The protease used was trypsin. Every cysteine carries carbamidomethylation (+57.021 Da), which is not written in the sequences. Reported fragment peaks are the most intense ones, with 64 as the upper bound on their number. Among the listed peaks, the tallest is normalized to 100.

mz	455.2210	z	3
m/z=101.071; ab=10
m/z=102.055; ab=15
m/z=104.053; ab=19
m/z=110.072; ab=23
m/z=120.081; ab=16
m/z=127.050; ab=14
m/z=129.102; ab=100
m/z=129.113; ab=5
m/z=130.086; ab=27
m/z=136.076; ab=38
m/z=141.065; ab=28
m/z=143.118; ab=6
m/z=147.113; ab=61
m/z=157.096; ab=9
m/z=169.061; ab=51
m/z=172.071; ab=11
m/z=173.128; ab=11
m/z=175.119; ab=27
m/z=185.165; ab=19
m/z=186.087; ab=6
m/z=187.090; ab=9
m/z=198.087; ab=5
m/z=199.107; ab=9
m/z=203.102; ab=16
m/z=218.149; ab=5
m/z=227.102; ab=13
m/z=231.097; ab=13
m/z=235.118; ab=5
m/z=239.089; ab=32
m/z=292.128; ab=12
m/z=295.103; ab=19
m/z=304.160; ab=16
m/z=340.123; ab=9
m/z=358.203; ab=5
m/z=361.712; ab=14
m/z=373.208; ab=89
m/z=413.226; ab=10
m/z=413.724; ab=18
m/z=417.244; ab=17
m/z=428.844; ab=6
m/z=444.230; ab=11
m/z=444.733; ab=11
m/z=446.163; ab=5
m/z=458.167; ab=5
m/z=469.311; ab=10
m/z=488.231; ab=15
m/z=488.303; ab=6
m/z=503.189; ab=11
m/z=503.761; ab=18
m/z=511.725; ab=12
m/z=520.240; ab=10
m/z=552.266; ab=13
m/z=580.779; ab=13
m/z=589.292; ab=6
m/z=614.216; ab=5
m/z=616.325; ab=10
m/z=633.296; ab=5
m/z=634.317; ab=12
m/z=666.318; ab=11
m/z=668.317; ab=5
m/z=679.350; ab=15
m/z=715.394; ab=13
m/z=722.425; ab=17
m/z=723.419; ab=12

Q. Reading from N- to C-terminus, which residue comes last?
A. Lysine [K].

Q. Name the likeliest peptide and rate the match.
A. EGGNYQVKDPEK
ID confidence: 99%

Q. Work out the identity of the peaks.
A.
101.071 → Imm-Q
102.055 → a_1
129.102 → y_1-H2O
130.086 → y_1-NH3
136.076 → Imm-Y
147.113 → y_1
169.061 → b_2-H2O
340.123 → b_4-H2O
358.203 → y_6^2+
373.208 → y_3
413.226 → y_7-H2O^2+
488.231 → y_4
503.189 → b_5-H2O
503.761 → y_8^2+
552.266 → y_9-NH3^2+
580.779 → y_10-NH3^2+
589.292 → y_10^2+
616.325 → y_5
715.394 → y_6

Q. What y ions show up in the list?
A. y1, y3, y4, y5, y6, y8 and y10.

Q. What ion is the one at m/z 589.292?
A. Ion: y_10^2+. m/z: 589.292. Corresponds to the last 10 residues (GNYQVKDPEK), charge 2+.

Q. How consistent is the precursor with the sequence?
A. The deviation from the calculated m/z of 455.2211 is -0.3 ppm.

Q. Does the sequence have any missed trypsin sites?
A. Yes: after K8 (1 in all).